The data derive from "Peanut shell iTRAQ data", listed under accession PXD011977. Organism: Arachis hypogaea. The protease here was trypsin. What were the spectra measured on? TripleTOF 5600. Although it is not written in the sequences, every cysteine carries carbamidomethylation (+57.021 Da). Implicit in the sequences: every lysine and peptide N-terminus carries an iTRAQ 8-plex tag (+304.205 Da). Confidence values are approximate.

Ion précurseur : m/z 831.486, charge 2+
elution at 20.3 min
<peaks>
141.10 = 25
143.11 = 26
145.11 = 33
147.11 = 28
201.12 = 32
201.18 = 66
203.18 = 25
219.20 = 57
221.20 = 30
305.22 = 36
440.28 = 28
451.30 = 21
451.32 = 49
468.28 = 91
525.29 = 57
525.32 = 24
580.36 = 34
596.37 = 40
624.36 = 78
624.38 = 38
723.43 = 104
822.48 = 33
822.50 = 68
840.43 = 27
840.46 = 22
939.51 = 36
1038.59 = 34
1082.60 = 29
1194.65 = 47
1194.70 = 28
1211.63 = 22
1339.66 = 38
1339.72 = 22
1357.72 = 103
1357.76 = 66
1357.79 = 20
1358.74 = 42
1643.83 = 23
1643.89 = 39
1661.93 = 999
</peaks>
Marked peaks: y1 (451.32); y2 (580.36); y4 (840.43); y5 (939.51); y6 (1038.59); y8 (1194.65); b1 (468.28); b2 (525.29); b3 (624.36); b4 (723.43); b5 (822.50); b7 (1082.60); b8 (1211.63); a1 (440.28); a3 (596.37); precursor-H2O++ (822.48); precursor (1661.93); whole tag (305.22)
Top hit: YGVVVMEEK
ID confidence: 0.99
Mods: only the fixed ones
Theoretical neutral mass: 1660.9320 Da
Intensity explained: 69%
Bonds covered: 7 of 8
Species: Arachis hypogaea
Observed mass: 1660.957 Da
Order not fixed by the main ion series: M6-E7